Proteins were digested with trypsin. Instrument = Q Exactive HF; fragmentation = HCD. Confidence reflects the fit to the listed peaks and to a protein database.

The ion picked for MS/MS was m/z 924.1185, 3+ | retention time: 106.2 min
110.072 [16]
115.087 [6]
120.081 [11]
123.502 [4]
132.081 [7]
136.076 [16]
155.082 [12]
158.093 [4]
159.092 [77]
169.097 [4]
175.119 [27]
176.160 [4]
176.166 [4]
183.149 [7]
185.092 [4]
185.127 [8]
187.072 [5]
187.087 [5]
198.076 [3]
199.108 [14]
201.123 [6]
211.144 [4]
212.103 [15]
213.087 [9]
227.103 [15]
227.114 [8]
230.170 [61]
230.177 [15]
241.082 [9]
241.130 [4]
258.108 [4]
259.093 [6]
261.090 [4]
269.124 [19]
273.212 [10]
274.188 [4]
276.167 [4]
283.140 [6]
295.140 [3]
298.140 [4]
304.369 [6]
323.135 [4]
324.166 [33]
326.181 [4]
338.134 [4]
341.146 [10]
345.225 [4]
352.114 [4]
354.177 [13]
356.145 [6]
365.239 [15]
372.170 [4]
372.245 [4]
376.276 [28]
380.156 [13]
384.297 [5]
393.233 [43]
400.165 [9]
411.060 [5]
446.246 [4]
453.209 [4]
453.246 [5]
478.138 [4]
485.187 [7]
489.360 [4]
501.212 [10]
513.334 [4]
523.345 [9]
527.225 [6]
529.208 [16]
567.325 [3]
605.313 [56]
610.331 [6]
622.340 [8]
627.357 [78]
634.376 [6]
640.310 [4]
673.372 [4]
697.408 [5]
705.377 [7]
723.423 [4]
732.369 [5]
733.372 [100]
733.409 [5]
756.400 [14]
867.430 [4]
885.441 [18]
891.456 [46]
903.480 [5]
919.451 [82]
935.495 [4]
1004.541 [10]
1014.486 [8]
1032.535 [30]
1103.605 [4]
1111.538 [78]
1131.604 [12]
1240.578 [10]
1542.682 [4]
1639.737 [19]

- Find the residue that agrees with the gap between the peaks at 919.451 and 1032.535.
  It works out to 113.084, which fits leucine or isoleucine (L/I) (residue mass 113.084).

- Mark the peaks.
  733.372 b(4), 919.451 b(5), 1111.538 y(11), 627.357 y(7), 159.092 immonium W, 230.170 intact tag, 605.313 b(3), 891.456 a(5), 393.233 b(1), 1032.535 b(6), 175.119 y(1), 1639.737 y(17), 269.124 internal-PGGG, 885.441 y(9), 136.076 immonium Y, 529.208 internal-PGGGME, 365.239 a(1), 212.103 internal-PGG, 227.103 internal-EP, 756.400 y(8), 199.108 internal-EP-CO, 354.177 internal-PGGAA, 155.082 internal-PG, 1131.604 b(7), 1004.541 a(6), 1240.578 y(12), 341.146 internal-PDQ, 241.082 internal-EE-H2O, 400.165 internal-PGGGM, 213.087 internal-PD, 1014.486 y(10), 485.187 internal-EPEE, 705.377 a(4), 283.140 internal-PGGA, 259.093 internal-EE, 356.145 internal-EPE, 527.225 internal-PDQW, 610.331 y(7)-NH3, 453.246 internal-PGGAAV, 1542.682 y(16), 261.090 internal-ME, 867.430 y(9)-H2O, 640.310 internal-PDQWI, 1103.605 a(7), 274.188 y(2), 158.093 y(1)-NH3, 338.134 internal-EPE-H2O, 345.225 y(3), 185.092 internal-PD-CO

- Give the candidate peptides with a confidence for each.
  #1 (tmt)-YPDQWIVPGGGMEPEEEPGGAAVR, 0.99

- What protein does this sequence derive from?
  Diphosphoinositol polyphosphate phosphohydrolase 2 (NUDT4, Q9NZJ9), residues 42 to 65 (not unique: other genes encoding it, 1).

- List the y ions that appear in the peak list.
  y1, y2, y3, y7, y8, y9, y10, y11, y12, y16 and y17.